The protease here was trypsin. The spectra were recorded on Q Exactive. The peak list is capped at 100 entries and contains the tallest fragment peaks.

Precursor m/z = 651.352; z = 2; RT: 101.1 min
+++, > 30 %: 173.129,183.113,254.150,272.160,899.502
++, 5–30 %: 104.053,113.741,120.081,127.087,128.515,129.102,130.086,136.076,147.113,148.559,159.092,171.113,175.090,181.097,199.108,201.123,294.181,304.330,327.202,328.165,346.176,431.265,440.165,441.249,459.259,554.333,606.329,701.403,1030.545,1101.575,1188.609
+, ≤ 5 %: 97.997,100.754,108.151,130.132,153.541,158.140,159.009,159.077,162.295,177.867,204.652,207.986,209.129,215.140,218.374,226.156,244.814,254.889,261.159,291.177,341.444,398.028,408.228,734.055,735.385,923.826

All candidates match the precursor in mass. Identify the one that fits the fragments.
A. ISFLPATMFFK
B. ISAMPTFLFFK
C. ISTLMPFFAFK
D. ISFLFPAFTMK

Candidate B. Matched ions (b and y): 6 for A, 11 for B, 5 for C and 4 for D.

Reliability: firm
Peak assignments: Imm-M = 104.053, Imm-F = 120.081, y1-H2O = 129.102, y1-NH3 = 130.086, y1 = 147.113, SA internal = 159.077, PT-CO internal = 171.113, a2 = 173.129, PT-H2O internal = 181.097, b2-H2O = 183.113, PT internal = 199.108, b2 = 201.123, b3-H2O = 254.150, FL internal = 261.159, b3 = 272.160, y2 = 294.181, PTF-H2O internal = 328.165, PTF internal = 346.176, FLF internal = 408.228, y3 = 441.249, PTFL internal = 459.259, y4 = 554.333, PTFLF internal = 606.329, y5 = 701.403, y7 = 899.502, y8 = 1030.545, y9 = 1101.575, y10 = 1188.609